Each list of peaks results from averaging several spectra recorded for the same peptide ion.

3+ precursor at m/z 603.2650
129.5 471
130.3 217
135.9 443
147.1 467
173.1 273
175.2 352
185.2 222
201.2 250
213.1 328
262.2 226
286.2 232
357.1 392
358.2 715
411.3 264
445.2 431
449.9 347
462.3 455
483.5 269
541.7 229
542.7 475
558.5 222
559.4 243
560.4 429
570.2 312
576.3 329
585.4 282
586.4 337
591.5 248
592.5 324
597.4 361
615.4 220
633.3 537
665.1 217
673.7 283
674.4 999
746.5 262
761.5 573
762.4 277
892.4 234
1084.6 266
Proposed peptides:
1. QEGM(+15.99)YVADHSPDLSDK, 0.99
Modified residues: oxidation on M4
Theoretical neutral mass: 1806.7730 Da
Explained intensity: 48%
Backbone bonds with an ion: 9 of 15
Residues the ladder does not order: Q1-Y5, A7-D8, P11-D12
Explained peaks: {"147.1": "y1", "262.2": "y2", "175.2": "y3^2+", "462.3": "y4", "674.4": "y6", "761.5": "y7", "449.9": "y8^2+", "1084.6": "y10", "542.7": "y10^2+", "592.5": "y11^2+", "892.4": "b8-H2O", "445.2": "b4-NH3 or y4-NH3", "665.1": "y12-H2O^2+ or b12-H2O^2+", "673.7": "b12^2+ or y12^2+", "597.4": "precursor-H2O^3+", "135.9": "imm Y", "762.4": "y7 isotope"}

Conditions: Sample source (organism): Zea mays. The fragments were produced by HCD. The fragment scans are low resolution (about ±0.5 m/z).